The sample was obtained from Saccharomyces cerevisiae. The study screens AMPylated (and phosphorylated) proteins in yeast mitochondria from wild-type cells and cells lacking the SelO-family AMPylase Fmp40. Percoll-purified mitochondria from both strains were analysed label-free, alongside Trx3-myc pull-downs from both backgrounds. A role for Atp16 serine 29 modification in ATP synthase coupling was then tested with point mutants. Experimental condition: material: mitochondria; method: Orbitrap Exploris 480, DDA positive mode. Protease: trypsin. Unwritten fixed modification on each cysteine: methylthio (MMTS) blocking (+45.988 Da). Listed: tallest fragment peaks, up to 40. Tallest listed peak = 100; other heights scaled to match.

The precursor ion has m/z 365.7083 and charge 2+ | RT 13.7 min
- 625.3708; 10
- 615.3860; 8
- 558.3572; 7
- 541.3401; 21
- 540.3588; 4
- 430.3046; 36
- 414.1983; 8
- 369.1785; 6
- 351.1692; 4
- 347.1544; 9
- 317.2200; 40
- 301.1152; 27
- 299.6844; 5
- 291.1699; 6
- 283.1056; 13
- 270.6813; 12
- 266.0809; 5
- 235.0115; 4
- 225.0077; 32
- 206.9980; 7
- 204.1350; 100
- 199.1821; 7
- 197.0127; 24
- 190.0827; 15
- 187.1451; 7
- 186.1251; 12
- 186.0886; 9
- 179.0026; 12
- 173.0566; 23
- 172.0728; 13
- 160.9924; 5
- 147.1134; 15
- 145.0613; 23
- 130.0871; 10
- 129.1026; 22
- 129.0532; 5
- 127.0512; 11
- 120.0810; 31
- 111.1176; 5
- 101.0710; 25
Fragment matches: 147.1134: y1 +K; 204.1350: y2 +G; 317.2200: y3 +I; 430.3046: y4 +L; 558.3572: y5 +Q; 615.3860: y6 +G; 173.0566: b2 +DG; 301.1152: b3 +Q; 414.1983: b4 +L; 129.1026: y1-H2O; 130.0871: y1-NH3; 186.1251: y2-H2O; 541.3401: y5-NH3; 299.6844: y6-NH3^2; 283.1056: b3-H2O; 145.0613: a2; 186.0886: int GQ; 101.0710: imm Q
Ranking:
1. DGQLIGK	0.99
Chemical formula: C31H55N9O11
Calculated mass: 729.4021 Da
Precursor mass error: -0.1 ppm
Share of listed intensity explained: 63%
Cleavages seen: 6 of 6
Precursor neutral mass: 729.402 Da
Stretches of unproven order: none